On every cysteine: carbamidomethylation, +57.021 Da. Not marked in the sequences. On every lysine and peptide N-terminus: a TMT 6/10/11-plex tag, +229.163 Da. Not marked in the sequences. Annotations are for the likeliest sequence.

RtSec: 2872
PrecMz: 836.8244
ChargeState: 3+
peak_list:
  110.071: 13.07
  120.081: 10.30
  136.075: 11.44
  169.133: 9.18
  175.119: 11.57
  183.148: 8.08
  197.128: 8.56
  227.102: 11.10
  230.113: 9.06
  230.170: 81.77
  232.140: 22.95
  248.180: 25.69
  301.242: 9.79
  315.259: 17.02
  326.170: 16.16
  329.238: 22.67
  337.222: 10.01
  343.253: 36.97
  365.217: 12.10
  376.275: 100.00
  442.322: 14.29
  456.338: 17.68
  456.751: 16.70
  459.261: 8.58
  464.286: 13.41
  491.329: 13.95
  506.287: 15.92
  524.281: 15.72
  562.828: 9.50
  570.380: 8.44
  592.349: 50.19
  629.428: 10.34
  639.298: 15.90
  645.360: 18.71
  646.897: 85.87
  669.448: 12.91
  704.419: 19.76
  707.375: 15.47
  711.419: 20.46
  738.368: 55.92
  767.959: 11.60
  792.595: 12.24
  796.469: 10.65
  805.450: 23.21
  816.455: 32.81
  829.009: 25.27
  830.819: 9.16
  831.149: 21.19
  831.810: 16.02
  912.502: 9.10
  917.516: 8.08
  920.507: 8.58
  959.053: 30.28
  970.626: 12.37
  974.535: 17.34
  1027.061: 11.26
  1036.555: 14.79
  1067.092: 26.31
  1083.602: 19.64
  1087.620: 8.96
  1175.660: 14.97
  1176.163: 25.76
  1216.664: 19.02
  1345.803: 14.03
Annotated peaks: {"y(1)": 376.275, "y(3)": 592.349, "y(4)": 707.375, "y(6)": 917.516, "y(6)++": 459.261, "y(7)": 974.535, "y(8)": 1087.620, "y(9)": 1216.664, "y(15)++": 920.507, "y(17)++": 1027.061, "y(18)++": 1083.602, "b(1)": 343.253, "b(2)": 456.338, "b(3)": 570.380, "b(4)": 669.448, "b(7)++": 491.329, "b(10)++": 646.897, "b(11)++": 711.419, "b(12)++": 767.959, "b(13)++": 796.469, "b(16)++": 959.053, "b(18)++": 1067.092, "a(1)": 315.259, "precursor-H2O+++": 830.819, "precursor-NH3+++": 831.149, "int. PV-CO": 169.133, "int. PV": 197.128, "int. PID": 326.170, "tag ion": 230.170}
ID: IINVVGRPVDELGPIDTDK, probability 0.99
Modifications: only the fixed ones
Elemental formula: C106[13C]8H192N26[15N]2O34
Calculated monoisotopic mass: 2507.4365 Da
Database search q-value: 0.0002
Taxon: Oceanidesulfovibrio marinus
Residues whose order the peaks leave open: V5-R7, P8-D10, P14-I15, T17-D18

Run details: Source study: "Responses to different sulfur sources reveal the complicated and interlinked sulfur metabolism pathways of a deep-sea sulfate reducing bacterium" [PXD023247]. Sample source (organism): Oceanidesulfovibrio marinus. Sample details: run type: fraction series; strain: CS1; material: cells. Protein digestion was performed with trypsin. Setup: Q Exactive Plus, HCD.